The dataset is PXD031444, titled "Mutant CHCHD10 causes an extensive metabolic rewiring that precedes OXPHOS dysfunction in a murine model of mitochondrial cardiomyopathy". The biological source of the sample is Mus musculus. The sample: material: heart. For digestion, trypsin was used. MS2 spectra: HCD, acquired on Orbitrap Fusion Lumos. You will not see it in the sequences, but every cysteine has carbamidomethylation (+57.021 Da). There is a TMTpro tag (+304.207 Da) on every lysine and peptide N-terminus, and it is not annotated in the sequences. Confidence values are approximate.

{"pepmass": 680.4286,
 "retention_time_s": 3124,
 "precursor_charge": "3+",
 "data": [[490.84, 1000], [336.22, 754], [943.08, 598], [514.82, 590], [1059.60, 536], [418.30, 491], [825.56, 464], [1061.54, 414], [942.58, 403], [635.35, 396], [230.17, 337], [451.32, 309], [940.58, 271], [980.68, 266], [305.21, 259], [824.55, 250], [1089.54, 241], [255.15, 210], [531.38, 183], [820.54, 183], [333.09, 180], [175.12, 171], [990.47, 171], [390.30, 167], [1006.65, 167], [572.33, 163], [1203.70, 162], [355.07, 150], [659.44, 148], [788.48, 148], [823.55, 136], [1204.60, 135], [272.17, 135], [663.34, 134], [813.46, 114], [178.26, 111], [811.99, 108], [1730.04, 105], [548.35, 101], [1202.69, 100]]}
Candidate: ILQEGVDPKK (99%)
Modified residues: only the fixed ones | Formula: C74[13C]21H162N16[15N]6O25 | Matched intensity: 33% | Bonds covered: 7 of 9 | Precursor neutral mass: 2038.264 Da
Assigned peaks: cleaved tag 305.21, a1 390.30, b1 418.30, y1 451.32, y3++ 490.84, b2 531.38, y4++ 548.35, b3 659.44, b4 788.48, y3 980.68, b7 1059.60